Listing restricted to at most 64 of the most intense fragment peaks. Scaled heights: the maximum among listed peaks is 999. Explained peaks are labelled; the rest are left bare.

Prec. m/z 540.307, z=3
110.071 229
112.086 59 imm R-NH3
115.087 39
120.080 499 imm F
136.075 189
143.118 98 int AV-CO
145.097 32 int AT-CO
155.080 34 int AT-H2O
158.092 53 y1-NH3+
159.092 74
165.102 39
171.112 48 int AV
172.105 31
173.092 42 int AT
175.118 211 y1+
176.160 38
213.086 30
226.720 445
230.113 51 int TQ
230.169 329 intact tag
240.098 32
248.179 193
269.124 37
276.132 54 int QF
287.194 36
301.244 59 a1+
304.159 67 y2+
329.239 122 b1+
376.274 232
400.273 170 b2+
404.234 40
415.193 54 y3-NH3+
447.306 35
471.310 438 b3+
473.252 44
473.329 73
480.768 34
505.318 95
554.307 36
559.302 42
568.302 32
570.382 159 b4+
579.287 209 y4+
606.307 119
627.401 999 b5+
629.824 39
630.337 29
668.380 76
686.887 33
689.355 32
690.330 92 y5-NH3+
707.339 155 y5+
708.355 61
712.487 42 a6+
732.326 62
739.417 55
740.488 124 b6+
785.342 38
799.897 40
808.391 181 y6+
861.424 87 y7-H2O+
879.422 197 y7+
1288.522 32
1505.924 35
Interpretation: (tmt)-VAAVGIATQFQER (prob. 0.99)
Modifications: a TMT 6/10/11-plex tag on the N-terminus; Calculated mass: 1617.9041 Da; Matched intensity: 63%; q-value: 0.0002; Measured neutral mass: 1617.899 Da; Stretches of unproven order: F10-Q11

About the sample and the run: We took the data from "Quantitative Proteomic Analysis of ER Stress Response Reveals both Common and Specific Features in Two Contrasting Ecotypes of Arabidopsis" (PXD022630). The sample under study is from Arabidopsis thaliana. enzyme=trypsin. Fragmentation was carried out by HCD, with Q Exactive as the instrument.